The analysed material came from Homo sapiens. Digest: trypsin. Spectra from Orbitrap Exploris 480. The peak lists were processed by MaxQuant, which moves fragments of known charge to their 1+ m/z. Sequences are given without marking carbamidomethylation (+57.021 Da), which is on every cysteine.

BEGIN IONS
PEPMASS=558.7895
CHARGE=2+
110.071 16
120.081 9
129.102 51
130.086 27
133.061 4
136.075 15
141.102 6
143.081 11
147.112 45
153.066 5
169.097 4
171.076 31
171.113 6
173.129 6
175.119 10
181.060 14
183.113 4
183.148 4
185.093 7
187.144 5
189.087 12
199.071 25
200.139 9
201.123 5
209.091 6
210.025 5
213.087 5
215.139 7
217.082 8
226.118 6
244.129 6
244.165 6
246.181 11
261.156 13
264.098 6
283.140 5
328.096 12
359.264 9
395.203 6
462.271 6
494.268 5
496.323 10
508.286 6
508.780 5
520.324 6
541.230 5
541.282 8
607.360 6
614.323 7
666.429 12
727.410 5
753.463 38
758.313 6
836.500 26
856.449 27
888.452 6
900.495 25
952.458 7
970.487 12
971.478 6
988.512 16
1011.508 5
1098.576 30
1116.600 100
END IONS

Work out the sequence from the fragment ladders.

Precursor at m/z 558.7895 and 2+, hence neutral mass 1115.564 Da.

Series: y; read from: C-terminus; start: water plus a proton (19.018):
y1 147.112: +128.094 = K
y2 246.181: +99.069 = V
y3 359.264: +113.083 = L/I
y4 496.323: +137.059 = H
y6 666.429: +170.106 = a gap consistent with A + V, or G + L/I
y7 753.463: +87.034 = S
y8 900.495: +147.032 = M(+15.99)
From the final y ion to the full peptide (MH+): 216.08 = a gap consistent with D + T, or E + S

b series | from N-terminus | start H+ (1.007):
b2 217.082: +216.075 = a gap consistent with D + T, or E + S
b 758.313: +541.231 = a gap (residues unknown)
What is left from the last b ion to MH+ less water: 340.25 = a gap (residues unknown)

Together the steps give [216.075]M[Oxidation]S[170.106]HLVK, with each open stretch written as its mass. Leu and Ile weigh the same, so both are written L.

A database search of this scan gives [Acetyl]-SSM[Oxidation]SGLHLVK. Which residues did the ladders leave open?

The gap of 216.075 is [Acetyl]-SS, calculated 216.075.
The gap of 170.106 is GL, calculated 170.106.
The peptide's calculated mass is 1115.564 Da.

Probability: 85%
Peak annotations:
- 147.112: y1
- 246.181: y2
- 359.264: y3
- 496.323: y4
- 666.429: y6
- 753.463: y7
- 900.495: y8
- 494.268: y9++
- 217.082: b2
- 758.313: b7
- 129.102: y1-H2O
- 130.086: y1-NH3
- 836.500: y8-CH4SO
- 462.271: y9-CH4SO++
- 199.071: b2-H2O
- 952.458: b9-H2O
- 189.087: a2
- 395.203: SGLH internal
- 110.071: H immonium